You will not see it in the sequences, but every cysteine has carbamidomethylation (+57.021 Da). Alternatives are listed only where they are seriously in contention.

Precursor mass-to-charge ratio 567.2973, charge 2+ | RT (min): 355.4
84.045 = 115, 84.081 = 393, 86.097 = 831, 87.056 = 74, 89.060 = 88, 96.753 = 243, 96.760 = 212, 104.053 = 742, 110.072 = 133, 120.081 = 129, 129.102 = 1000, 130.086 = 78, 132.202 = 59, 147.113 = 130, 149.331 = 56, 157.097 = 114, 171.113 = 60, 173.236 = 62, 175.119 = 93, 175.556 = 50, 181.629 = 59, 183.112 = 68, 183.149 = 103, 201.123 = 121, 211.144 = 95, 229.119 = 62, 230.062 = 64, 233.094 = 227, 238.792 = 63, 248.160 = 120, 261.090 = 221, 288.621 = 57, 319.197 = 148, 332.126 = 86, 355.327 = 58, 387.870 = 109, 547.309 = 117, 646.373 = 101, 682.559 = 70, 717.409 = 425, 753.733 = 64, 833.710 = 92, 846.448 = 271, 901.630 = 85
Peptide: GVMEAVVEATK
Posterior probability: 99%
Alternative assignments: none close
PTMs: none; Molecular formula: C48H84N12O17S; Precursor mass error: +0.2 ppm; Intensity explained: 60%; Cleavages seen: 8 of 10; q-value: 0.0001; Measured neutral mass: 1132.580 Da; Order not fixed by the main ion series: G1-V2, V7-E8
Peak annotations: y(1) 147.113 | y(2) 248.160 | y(3) 319.197 | y(5) 547.309 | y(6) 646.373 | y(7) 717.409 | y(8) 846.448 | b(2) 157.097 | y(1)-17 130.086 | a(2) 129.102 | internal AV 171.113 | internal VE-28 201.123 | internal VE 229.119 | internal ME-28 233.094 | internal ME 261.090 | internal MEA 332.126 | imm. E-18 84.045 | imm. K-17 84.081 | imm. M 104.053

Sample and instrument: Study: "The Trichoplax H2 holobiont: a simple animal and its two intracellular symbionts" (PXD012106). The sample under study is from Trichoplax sp. H2. The sample: material: whole animals. The proteins had been digested by trypsin. The fragmentation method was HCD, and the measurements were made on Q Exactive.